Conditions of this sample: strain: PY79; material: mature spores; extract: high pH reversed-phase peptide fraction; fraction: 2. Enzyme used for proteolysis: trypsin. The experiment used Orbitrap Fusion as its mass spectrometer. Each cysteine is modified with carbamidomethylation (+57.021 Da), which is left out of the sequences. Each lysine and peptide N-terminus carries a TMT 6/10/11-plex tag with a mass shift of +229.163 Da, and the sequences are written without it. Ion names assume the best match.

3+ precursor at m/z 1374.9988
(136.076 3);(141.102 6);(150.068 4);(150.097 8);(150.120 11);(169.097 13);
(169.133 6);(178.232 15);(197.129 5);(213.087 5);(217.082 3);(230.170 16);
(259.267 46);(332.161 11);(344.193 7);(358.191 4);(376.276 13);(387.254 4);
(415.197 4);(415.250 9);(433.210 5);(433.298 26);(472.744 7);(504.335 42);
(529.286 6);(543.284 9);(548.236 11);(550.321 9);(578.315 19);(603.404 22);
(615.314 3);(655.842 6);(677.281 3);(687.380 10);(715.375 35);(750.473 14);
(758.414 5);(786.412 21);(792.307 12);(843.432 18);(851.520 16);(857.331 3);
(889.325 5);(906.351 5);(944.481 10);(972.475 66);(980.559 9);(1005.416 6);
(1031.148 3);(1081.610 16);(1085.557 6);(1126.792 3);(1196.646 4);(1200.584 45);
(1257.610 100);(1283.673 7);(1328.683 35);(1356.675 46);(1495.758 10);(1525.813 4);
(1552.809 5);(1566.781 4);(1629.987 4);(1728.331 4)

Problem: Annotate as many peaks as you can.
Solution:
* 136.076 = Imm-Y
* 141.102 = internal PA-CO
* 169.097 = internal PA
* 169.133 = internal VP-CO
* 197.129 = internal VP
* 213.087 = internal PD
* 217.082 = internal TD
* 230.170 = whole tag
* 332.161 = internal PAY
* 358.191 = b4^2
* 376.276 = y1
* 387.254 = a2
* 415.250 = b2
* 433.210 = internal PAYT
* 433.298 = y2
* 504.335 = y3
* 543.284 = b8^2
* 548.236 = internal PAYTD
* 550.321 = a3
* 578.315 = b3
* 603.404 = y4
* 677.281 = internal PAYTDE
* 687.380 = a4
* 715.375 = b4
* 750.473 = y5
* 758.414 = a5
* 786.412 = b5
* 843.432 = b6
* 851.520 = y6
* 944.481 = a7
* 972.475 = b7
* 980.559 = y7
* 1081.610 = y8
* 1085.557 = b8
* 1196.646 = y9
* 1200.584 = b9
* 1257.610 = b10
* 1283.673 = y10
* 1328.683 = a11
* 1356.675 = b11
* 1495.758 = y12
* 1552.809 = b13
* 1566.781 = y13

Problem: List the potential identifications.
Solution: GQYHAGEIDGVPVPAYTDEDNVAPDSN[Deamidated]TETFVAGK
Confidence: very high, 99%

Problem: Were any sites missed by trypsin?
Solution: Missed cleavages: none.

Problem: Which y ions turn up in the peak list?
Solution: y1, y2, y3, y4, y5, y6, y7, y8, y9, y10, y12 and y13.

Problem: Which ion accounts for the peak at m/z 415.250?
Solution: The signal at m/z 415.250 corresponds to b2, namely the first 2 residues (GQ), charge 1+.